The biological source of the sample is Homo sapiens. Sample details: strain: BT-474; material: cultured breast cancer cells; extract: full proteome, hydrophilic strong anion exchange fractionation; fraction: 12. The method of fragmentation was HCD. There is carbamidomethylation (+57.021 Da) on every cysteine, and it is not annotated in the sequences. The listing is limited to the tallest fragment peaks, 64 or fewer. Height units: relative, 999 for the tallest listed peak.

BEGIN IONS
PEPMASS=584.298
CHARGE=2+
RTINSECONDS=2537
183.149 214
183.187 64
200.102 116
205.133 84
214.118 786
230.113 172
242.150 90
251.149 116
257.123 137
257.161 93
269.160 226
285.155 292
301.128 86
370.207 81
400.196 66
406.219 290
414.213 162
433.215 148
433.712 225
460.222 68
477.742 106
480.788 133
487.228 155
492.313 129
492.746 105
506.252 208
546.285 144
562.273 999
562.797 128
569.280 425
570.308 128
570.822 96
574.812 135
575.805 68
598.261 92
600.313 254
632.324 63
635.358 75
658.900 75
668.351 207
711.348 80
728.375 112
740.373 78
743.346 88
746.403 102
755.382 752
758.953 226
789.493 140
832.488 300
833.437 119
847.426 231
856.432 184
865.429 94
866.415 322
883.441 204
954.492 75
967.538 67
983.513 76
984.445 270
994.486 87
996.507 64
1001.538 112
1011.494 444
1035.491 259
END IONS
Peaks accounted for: 269.160 (y(2)), 406.219 (y(3)), 569.280 (y(4)), 668.351 (y(5)), 755.382 (y(6)), 883.441 (y(7)), 477.742 (y(8)++), 1011.494 (y(9)), 506.252 (y(9)++), 214.118 (b(2)), 285.155 (b(3)), 251.149 (y(2)-H2O), 865.429 (y(7)-H2O), 866.415 (y(7)-NH3), 433.215 (y(7)-H2O++), 433.712 (y(7)-NH3++), 257.161 (a(3)), 200.102 (internal-AQ), 257.123 (internal-GAQ), 301.128 (internal-YH), 400.196 (internal-VYH), 414.213 (internal-YHL), 487.228 (internal-SVYH)
Best hit: (carb)-LGAQSVYHLH
Assignment confidence: 99%
Close rivals: none
PTMs: carbamylation on the N-terminus
Matched intensity: 48%
Cleavages seen: 8 of 9
Source protein: Adenosine 5'-monophosphoramidase HINT2 (HINT2, Q9BX68)
Residues: 140-149
Species: Homo sapiens
Neutral mass: 1166.581 Da
Order not fixed by the main ion series: L9-H10